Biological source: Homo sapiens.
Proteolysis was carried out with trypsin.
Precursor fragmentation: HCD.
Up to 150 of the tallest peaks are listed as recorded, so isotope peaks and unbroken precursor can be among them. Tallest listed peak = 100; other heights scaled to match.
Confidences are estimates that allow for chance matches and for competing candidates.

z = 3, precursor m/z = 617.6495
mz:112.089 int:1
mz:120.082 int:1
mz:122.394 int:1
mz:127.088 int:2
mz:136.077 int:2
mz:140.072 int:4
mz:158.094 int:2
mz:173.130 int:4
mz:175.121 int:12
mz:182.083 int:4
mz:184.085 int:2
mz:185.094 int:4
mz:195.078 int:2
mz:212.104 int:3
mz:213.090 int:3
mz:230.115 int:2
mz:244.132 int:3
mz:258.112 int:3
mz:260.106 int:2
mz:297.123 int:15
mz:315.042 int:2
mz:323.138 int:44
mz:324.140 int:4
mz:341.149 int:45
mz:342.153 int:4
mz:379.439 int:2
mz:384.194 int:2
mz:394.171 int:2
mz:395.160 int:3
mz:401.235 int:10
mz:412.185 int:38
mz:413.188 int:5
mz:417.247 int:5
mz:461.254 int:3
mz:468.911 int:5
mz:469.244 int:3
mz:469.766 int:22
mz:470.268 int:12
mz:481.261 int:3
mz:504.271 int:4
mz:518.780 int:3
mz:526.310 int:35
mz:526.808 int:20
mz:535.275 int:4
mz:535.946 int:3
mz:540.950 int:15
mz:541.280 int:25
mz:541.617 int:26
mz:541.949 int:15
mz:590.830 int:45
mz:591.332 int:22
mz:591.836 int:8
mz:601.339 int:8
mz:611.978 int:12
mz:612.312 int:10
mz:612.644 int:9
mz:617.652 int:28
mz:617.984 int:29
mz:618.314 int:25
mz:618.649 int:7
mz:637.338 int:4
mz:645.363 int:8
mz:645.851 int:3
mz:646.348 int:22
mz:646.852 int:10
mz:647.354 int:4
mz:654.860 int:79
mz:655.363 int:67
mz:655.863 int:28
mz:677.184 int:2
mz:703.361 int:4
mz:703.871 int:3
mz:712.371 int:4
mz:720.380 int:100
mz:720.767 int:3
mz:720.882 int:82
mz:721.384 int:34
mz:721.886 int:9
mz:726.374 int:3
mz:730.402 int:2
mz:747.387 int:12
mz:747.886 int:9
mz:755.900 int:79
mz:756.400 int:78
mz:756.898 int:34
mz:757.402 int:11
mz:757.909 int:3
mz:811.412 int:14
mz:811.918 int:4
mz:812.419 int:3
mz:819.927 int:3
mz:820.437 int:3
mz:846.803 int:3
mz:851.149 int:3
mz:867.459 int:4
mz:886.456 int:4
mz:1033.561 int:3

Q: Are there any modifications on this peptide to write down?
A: Yes. The peptide carries the following: cyclisation to pyroglutamate on the N-terminus.

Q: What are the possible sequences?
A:
- [Gln->pyro-Glu]-QTQAMQELHRVELER (prob. 99%)

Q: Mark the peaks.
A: 112.089 (imm. R-NH3); 158.094 (y1-NH3); 175.121 (y1); 185.094 (a2); 195.078 (b2-H2O); 212.104 (internal TQ-H2O); 213.090 (b2); 230.115 (internal TQ); 258.112 (internal QE); 260.106 (internal MQ); 323.138 (b3-H2O); 324.140 (b3-H2O isotope); 341.149 (b3); 342.153 (b3 isotope); 384.194 (a4); 394.171 (b4-H2O); 395.160 (b4-NH3); 401.235 (y6 2+); 412.185 (b4); 413.188 (b4 isotope); 417.247 (y3); 461.254 (y7-NH3 2+); 469.766 (y7 2+); 470.268 (y7 2+ isotope); 504.271 (y12 3+); 526.310 (y8 2+); 526.808 (y8 2+ isotope); 590.830 (y9 2+); 591.332 (y9 2+ isotope); 591.836 (y9 2+ 2nd isotope); 611.978 (prec-NH3 3+); 612.312 (prec-NH3 3+ isotope); 612.644 (prec-NH3 3+ 2nd isotope); 617.652 (prec 3+); 617.984 (prec 3+ isotope); 618.314 (prec 3+ 2nd isotope); 618.649 (prec 3+ 3rd isotope); 645.363 (y5); 645.851 (y10-H2O 2+); 646.348 (y10-NH3 2+); 646.852 (y10-NH3 2+ isotope); 647.354 (y10-NH3 2+ 2nd isotope); 654.860 (y10 2+); 655.363 (y10 2+ isotope); 655.863 (y10 2+ 2nd isotope); 720.380 (y11 2+); 720.882 (y11 2+ isotope); 721.384 (y11 2+ 2nd isotope); 721.886 (y11 2+ 3rd isotope); 747.387 (y12-NH3 2+); 747.886 (y12-NH3 2+ isotope); 755.900 (y12 2+); 756.400 (y12 2+ isotope); 756.898 (y12 2+ 2nd isotope); 757.402 (y12 2+ 3rd isotope); 811.412 (y13-NH3 2+); 811.918 (y13-NH3 2+ isotope); 812.419 (y13-NH3 2+ 2nd isotope); 819.927 (y13 2+)